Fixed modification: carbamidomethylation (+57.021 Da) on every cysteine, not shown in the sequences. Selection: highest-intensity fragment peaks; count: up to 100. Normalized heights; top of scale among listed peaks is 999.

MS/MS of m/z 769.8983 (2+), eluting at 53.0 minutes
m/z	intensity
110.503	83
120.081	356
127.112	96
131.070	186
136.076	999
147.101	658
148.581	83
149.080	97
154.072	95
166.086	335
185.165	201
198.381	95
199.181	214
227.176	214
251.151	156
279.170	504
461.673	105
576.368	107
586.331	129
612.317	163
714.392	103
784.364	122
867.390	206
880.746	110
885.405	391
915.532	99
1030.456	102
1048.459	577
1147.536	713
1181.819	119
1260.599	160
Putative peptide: IHDFVGDTYVILF (prob. 0.99)
Modifications: none
Formula: C75H107N15O20
Calculated monoisotopic mass: 1537.7817 Da
Mass error: +0.2 ppm
Explained intensity: 67%
Bond coverage: 8 of 12
Protein match: 1-Cys peroxiredoxin A (Os07g0638300, P0C5C9)
Protein positions: 24-36
Measured neutral mass: 1537.782 Da
Cleavage: one end was not made by the enzyme
Order not shown by the fragments: I1-H2, D3-V5, G6-D7
Annotation: imm Y (136.076), b10 (1147.536), b9 (1048.459), y2 (279.170), b8 (885.405), imm F (120.081), y1 (166.086), IL internal (227.176), IL-CO internal (199.181), b8-H2O (867.390), b5 (612.317), b2 (251.151), b7 (784.364), b9-H2O (1030.456)

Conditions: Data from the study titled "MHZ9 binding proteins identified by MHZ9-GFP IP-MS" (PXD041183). The biological material was derived from Oryza sativa. Sample conditions: material: etiolated seedlings; treatment: ethylene; dose: 10 μL/L; time: 8 h ethylene, 2-day-old seedlings; extract: GFP-Trap immunoprecipitation. Proteins were proteolysed with trypsin. Instrument used: Q Exactive.